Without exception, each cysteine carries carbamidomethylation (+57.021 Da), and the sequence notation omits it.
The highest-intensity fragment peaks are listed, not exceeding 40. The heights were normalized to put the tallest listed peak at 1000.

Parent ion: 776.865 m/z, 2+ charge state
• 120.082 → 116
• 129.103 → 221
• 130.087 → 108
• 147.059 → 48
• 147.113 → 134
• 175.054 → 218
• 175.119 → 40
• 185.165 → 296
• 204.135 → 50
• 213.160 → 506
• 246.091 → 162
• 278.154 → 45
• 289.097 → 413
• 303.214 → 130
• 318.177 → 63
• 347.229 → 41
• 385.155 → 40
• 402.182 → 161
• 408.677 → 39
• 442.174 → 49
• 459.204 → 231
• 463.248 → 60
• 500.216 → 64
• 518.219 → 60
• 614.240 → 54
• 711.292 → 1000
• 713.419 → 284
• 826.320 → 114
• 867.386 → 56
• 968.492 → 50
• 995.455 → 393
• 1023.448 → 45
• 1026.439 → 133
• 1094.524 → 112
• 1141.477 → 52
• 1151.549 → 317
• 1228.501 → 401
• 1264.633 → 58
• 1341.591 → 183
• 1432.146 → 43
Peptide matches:
- [Carbamyl]-MNLGVGAYRDDNGK	99%
Modified residues: carbamylation on the N-terminus; Calculated mass: 1551.7100 Da; Explained intensity: 40%; Cleavages seen: 8 of 13; Source protein: Aspartate aminotransferase, mitochondrial (GOT2, P00505); Residues: 60-73; Species: Homo sapiens
Labelled peaks: y1-18 (129.10); y1-17 (130.09); a1 (147.06); y1 (147.11); b1 (175.05); y2 (204.14); b2 (289.10); y3 (318.18); b3-17 (385.16); b3 (402.18); b4-17 (442.17); b4 (459.20); y9 (995.46); y10 (1094.52); y11 (1151.55); y12 (1264.63)

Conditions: The sample was sourced from Homo sapiens. Experimental condition: strain: HEK293T; material: cells; method: Q Exactive, data-dependent MS/MS. Proteins were subjected to digestion with trypsin. Fragment ions were generated by HCD.